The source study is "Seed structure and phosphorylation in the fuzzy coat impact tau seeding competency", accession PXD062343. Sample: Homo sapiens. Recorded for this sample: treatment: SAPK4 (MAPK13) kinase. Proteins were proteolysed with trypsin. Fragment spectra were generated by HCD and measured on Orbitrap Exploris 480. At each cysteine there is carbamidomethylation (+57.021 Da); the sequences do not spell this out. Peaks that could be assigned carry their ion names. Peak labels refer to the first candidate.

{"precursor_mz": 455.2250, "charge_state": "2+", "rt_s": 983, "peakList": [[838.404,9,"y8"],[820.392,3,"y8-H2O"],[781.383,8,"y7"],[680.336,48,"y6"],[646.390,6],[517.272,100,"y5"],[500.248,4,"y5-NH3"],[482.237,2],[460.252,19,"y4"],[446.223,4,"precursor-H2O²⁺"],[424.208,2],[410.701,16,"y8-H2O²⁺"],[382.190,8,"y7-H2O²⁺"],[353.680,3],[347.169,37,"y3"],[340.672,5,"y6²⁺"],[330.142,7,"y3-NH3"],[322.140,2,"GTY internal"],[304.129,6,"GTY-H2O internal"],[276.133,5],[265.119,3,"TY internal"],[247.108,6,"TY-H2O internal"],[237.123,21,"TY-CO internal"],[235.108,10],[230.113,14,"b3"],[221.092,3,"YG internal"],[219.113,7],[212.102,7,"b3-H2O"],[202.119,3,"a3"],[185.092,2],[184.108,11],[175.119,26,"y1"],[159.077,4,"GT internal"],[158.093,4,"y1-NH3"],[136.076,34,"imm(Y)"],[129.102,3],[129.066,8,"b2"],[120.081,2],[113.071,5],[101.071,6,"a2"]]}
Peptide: AGTYGLGDR
Estimated probability: 99%
Molecular formula: C38H60N12O14
Backbone bonds with an ion: 7 of 8
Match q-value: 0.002
From protein: Microtubule-associated protein tau (MAPT, P10636)
Organism: Homo sapiens
Precursor neutral mass: 908.435 Da
Termini: one end was not made by the enzyme